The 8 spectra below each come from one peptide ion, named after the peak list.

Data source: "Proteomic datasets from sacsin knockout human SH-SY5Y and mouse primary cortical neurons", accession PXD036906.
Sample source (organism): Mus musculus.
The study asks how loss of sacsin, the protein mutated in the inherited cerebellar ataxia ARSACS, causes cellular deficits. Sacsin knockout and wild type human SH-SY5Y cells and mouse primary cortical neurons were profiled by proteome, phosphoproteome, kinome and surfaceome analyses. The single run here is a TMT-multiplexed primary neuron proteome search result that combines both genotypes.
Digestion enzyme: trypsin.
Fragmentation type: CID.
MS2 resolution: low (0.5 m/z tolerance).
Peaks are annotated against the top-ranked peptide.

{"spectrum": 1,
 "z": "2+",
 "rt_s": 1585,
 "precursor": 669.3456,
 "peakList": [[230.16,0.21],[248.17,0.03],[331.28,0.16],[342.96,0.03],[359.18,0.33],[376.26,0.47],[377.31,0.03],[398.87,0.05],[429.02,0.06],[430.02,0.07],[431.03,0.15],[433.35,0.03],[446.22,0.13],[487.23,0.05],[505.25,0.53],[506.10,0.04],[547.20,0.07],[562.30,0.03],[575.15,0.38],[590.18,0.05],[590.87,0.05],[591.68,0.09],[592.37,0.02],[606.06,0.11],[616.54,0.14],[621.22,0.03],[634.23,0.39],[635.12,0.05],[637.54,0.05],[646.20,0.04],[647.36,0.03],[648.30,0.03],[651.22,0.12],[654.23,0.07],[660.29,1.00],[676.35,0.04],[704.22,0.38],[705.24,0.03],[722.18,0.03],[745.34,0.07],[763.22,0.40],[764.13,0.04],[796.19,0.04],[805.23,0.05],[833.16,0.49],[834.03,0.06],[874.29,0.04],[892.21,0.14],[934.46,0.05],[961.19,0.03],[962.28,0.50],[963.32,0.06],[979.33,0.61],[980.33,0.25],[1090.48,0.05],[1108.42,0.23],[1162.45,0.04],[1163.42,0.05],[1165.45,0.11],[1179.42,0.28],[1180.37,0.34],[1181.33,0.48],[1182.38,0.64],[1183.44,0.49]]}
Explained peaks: y1 +K(+229.16) 376.26, y2 +E 505.25, y3 +E 634.23, y4 +E 763.22, y5 +E 892.21, y6 +S 979.33, b1 +(+229.16)-E 359.18, b2 +S 446.22, b3 +E 575.15, b4 +E 704.22, b5 +E 833.16, b6 +E 962.28, y2-H2O 487.23, y4-H2O 745.34, y5-H2O 874.29, a1 331.28, a3 547.20, a5 805.23, p-H2O²⁺ 660.29, y1+i 377.31, y2+i 506.10, y3+i 635.12, b4+i 705.24, y4+i 764.13, b5+i 834.03, b6+i 963.32, y6+i 980.33
Possible peptides:
#1 (+229.16)-ESEEEEK(+229.16), confident
Share of listed intensity explained: 60%
Bonds covered: 6 of 6
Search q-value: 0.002
Taxon: Mus musculus

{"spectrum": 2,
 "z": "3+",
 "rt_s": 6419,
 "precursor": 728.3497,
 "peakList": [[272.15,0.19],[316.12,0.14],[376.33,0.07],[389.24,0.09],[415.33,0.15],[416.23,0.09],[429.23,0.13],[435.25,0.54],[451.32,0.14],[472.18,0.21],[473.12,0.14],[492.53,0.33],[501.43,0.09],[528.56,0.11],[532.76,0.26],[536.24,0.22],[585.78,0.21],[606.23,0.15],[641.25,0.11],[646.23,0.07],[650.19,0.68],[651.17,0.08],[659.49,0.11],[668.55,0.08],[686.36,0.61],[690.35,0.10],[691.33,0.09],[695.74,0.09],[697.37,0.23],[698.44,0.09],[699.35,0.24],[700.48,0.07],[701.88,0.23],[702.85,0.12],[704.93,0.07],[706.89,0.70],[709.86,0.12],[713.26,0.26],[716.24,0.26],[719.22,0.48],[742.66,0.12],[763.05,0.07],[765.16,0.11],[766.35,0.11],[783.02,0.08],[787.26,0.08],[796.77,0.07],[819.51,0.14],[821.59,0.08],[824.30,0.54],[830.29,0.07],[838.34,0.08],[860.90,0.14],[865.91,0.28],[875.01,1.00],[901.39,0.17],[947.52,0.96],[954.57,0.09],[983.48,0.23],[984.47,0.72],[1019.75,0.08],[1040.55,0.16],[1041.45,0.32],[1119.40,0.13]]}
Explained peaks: y2 +PR 272.15, y3 +Y 435.25, y4 +T 536.24, y5 +Y 699.35, y8 +FC(+57.02)I 1119.40, b6 830.29, b7 +A 901.39, b8²⁺ +Y 532.76, b9²⁺ +F 606.23, b10²⁺ +C(+57.02) 686.36, b12²⁺ +IY 824.30, b13²⁺ +T 875.01, b13-H2O²⁺ 865.91, b14-H2O²⁺ 947.52, y5+i 700.48
Possible peptides:
#1 (+229.16)-SPEDTAAYFC(+57.02)IYTYPR, probable
Share of listed intensity explained: 39%
Bonds covered: 9 of 15
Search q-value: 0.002
Taxon: Mus musculus

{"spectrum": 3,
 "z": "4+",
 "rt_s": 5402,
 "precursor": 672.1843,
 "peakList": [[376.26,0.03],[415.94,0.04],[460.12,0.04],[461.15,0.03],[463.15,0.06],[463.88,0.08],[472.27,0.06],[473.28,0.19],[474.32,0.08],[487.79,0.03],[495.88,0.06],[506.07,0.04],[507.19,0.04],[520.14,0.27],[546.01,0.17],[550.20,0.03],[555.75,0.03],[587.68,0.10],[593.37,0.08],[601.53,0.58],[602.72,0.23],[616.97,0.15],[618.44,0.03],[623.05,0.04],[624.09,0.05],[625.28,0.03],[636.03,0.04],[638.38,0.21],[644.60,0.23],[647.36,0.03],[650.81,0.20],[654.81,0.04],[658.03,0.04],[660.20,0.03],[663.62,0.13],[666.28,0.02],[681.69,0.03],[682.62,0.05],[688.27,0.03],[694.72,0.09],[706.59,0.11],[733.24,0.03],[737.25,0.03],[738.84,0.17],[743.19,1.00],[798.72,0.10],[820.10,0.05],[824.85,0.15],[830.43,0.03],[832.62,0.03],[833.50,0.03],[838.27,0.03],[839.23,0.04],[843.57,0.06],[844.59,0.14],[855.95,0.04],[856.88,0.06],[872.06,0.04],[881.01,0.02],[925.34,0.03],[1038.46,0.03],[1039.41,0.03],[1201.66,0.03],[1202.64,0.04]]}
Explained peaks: y1 +K(+229.16) 376.26, y2 +P 473.28, y5²⁺ +FIK(+229.16) 546.01, y8²⁺ +IAI 694.72, y9²⁺ +P 743.19, y10²⁺ +Y 824.85, y11³⁺ +L 587.68, b7²⁺ 520.14, b8 +Y 1201.66, b8²⁺ 601.53, b10²⁺ +PI 706.59, b12²⁺ +AI 798.72, b15³⁺ +FIK(+229.16) 738.84, y2+i 474.32
Possible peptides:
#1 (+229.16)-RLQVAQLYPIAIFIK(+229.16)PK(+229.16), confident
Share of listed intensity explained: 50%
Bonds covered: 8 of 16
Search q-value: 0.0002
Taxon: Mus musculus

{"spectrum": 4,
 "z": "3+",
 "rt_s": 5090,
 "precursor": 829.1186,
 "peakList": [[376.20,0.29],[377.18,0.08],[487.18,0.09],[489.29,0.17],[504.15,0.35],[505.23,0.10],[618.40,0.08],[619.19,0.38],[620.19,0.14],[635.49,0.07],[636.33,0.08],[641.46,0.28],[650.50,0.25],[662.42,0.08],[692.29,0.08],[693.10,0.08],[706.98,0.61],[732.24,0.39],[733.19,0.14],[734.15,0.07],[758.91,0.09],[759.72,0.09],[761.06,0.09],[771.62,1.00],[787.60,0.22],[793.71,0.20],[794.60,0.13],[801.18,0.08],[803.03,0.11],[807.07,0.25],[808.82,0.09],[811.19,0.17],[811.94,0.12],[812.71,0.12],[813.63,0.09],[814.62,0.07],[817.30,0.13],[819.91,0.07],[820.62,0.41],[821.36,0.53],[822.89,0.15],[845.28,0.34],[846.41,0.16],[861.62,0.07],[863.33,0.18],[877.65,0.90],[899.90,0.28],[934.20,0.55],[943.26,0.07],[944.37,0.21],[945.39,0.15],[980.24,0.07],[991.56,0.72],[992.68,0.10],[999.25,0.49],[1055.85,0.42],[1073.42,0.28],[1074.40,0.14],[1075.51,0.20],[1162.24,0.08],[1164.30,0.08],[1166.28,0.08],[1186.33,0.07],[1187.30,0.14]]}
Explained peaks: y1 +K(+229.16) 376.20, y2 +Q 504.15, y3 +D 619.19, y4 +L 732.24, y5 +I 845.28, y6 +V 944.37, y7 +E 1073.42, y8 +L 1186.33, y9²⁺ +H 662.42, y12²⁺ +QVS 819.91, y13²⁺ +S 863.33, b5 761.06, b8 +SQV 1075.51, b9 +S 1162.24, b10²⁺ +H 650.50, b11²⁺ +L 706.98, b12²⁺ +E 771.62, b13²⁺ +V 821.36, b14²⁺ +I 877.65, b15²⁺ +L 934.20, b16²⁺ +D 991.56, b17²⁺ +Q 1055.85, y2-NH3 487.18, b13-H2O²⁺ 811.94, y1+i 377.18, y2+i 505.23, y3+i 620.19, y4+i 733.19, y5+i 846.41, y6+i 945.39, y7+i 1074.40
Possible peptides:
#1 (+229.16)-MAEAESQVSHLEVILDQK(+229.16), confident
Share of listed intensity explained: 66%
Bonds covered: 12 of 17
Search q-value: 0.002
Taxon: Mus musculus

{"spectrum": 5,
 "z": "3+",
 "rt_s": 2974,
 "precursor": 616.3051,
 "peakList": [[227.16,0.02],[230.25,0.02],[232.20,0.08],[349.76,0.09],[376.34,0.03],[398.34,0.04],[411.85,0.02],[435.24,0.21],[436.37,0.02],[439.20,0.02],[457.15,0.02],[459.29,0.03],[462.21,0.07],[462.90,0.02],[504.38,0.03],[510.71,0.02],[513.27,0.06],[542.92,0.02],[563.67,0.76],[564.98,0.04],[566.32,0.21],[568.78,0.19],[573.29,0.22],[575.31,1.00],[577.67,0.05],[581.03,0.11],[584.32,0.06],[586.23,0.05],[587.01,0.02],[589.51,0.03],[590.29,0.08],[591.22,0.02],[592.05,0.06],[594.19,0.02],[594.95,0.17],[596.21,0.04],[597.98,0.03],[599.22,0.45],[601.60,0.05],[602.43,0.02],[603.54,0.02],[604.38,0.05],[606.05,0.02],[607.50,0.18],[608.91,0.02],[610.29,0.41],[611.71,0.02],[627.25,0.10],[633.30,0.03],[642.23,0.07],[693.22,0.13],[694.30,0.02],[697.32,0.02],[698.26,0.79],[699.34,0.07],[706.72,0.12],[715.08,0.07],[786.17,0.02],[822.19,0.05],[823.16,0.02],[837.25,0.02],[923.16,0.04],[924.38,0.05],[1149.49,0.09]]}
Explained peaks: y3 +PYR 435.24, y5 +EE 693.22, y6 +E 822.19, y7²⁺ +T 462.21, y9 +PE 1149.49, y9²⁺ 575.31, b2 +(+229.16)-QT 459.29, b4 +PA 627.25, b5 +A 698.26, b5²⁺ 349.76, b7 +PE 924.38, b8²⁺ +T 513.27, b9²⁺ +E 577.67, b10²⁺ +E 642.23, b11²⁺ +E 706.72, y9-H2O²⁺ 566.32, b9-H2O²⁺ 568.78, b10-H2O²⁺ 633.30, a4 599.22, y3+i 436.37, y5+i 694.30, b5+i 699.34, y6+i 823.16
Possible peptides:
#1 (+229.16)-QTPAAPETEEEPYR, confident
Share of listed intensity explained: 57%
Bonds covered: 8 of 13
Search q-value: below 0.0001
Taxon: Mus musculus

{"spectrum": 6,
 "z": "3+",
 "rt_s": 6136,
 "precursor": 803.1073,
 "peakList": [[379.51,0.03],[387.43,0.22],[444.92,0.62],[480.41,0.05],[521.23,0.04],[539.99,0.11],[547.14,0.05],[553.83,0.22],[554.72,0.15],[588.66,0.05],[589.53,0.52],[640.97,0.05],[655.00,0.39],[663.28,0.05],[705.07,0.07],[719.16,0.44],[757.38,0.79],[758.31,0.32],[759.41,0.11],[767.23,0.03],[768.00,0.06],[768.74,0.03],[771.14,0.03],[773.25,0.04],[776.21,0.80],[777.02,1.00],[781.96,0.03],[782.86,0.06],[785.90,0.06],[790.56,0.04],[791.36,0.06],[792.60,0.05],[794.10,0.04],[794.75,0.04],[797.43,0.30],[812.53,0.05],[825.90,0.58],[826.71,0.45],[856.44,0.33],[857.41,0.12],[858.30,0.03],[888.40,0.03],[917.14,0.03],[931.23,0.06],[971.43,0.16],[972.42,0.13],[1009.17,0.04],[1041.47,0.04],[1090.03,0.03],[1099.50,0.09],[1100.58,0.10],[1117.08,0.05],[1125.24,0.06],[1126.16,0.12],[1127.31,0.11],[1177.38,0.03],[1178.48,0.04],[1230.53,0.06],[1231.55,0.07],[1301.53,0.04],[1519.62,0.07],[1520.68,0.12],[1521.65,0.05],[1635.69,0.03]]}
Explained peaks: y5 547.14, y7 +PL 757.38, y8 +V 856.44, y9 +D 971.43, y10 +Q 1099.50, y11 +M 1230.53, y12 +A 1301.53, y14 +AF 1519.62, b3 +(+229.16)-AK(+229.16)D 773.25, b3²⁺ 387.43, b4 +D 888.40, b4²⁺ 444.92, b5²⁺ +A 480.41, b6²⁺ +F 553.83, b7²⁺ +A 589.53, b8²⁺ +M 655.00, b9²⁺ +Q 719.16, b10²⁺ +D 776.21, b11²⁺ +V 825.90, b17²⁺ 1117.08, p-H2O³⁺ 797.43, y7+i 758.31, y8+i 857.41, y9+i 972.42
Possible peptides:
#1 (+229.16)-AK(+229.16)DDAFAMQDVPLSSVVR, confident
Share of listed intensity explained: 63%
Bonds covered: 11 of 17
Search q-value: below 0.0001
Taxon: Mus musculus

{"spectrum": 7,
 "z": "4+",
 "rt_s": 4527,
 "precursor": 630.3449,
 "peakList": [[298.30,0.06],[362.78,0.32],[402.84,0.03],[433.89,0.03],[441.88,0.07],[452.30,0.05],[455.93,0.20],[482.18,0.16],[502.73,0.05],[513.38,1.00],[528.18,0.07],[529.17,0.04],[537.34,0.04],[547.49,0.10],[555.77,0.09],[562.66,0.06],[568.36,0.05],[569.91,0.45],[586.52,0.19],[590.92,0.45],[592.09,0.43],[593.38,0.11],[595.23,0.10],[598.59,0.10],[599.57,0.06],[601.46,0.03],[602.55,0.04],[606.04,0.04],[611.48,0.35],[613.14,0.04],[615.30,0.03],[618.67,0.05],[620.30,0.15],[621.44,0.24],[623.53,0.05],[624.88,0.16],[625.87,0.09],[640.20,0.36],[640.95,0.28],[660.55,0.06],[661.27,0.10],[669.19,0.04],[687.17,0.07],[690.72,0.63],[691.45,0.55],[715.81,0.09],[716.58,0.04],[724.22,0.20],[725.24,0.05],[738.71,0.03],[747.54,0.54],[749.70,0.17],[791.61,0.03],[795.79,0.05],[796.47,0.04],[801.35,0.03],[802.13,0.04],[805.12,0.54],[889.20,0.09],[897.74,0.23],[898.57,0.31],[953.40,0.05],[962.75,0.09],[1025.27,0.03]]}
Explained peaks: y9²⁺ 547.49, y10²⁺ +S 590.92, y11²⁺ +V 640.20, y12²⁺ +T 690.72, y13²⁺ +L 747.54, y14²⁺ +D 805.12, y16²⁺ +EW 962.75, b2 +(+229.16)-DH 482.18, b3 +L 595.23, b4 +E 724.22, b4²⁺ 362.78, b5²⁺ +W 455.93, b6²⁺ +D 513.38, b7²⁺ +L 569.91, b8²⁺ +T 620.30, b11²⁺ +VSR 791.61, y15-H2O²⁺ 889.20, b4+i 725.24
Possible peptides:
#1 (+229.16)-DHLEWDLTVSRPLNVELPR, confident
Share of listed intensity explained: 53%
Bonds covered: 10 of 18
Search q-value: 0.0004
Taxon: Mus musculus

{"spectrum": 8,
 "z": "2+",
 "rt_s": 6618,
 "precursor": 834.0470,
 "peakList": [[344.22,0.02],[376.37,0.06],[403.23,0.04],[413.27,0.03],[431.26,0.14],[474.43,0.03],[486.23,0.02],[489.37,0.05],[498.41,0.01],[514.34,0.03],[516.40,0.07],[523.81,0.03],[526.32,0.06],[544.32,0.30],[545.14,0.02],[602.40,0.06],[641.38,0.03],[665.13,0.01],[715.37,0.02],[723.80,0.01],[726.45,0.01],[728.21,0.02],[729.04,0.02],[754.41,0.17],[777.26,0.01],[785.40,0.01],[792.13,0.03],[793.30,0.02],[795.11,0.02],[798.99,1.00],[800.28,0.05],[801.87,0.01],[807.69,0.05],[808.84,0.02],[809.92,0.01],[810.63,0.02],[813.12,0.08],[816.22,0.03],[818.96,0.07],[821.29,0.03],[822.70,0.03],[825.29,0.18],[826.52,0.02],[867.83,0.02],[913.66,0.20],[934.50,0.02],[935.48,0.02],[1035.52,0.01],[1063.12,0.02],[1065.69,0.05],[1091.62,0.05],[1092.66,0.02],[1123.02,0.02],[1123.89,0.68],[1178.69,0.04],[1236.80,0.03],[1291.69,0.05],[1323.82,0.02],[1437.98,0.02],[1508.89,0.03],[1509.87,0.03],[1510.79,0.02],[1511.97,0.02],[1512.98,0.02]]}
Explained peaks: y1 +K(+229.16) 376.37, y2 +I 489.37, y3 +I 602.40, y6 +PTI 913.66, y8 +PI 1123.89, y9 +I 1236.80, y10 +S 1323.82, b1 +(+229.16)-N 344.22, b2 +S 431.26, b3 +I 544.32, b4 +P 641.38, b5 +I 754.41, b8 +PTI 1065.69, b9 +I 1178.69, b10 +I 1291.69, b2-H2O 413.27, b3-H2O 526.32, b7-H2O 934.50, a2 403.23, a3 516.40, p-H2O²⁺ 825.29, b3+i 545.14
Possible peptides:
#1 (+229.16)-NSIPIPTIIIK(+229.16), confident
Share of listed intensity explained: 53%
Bonds covered: 8 of 10
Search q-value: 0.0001
Taxon: Mus musculus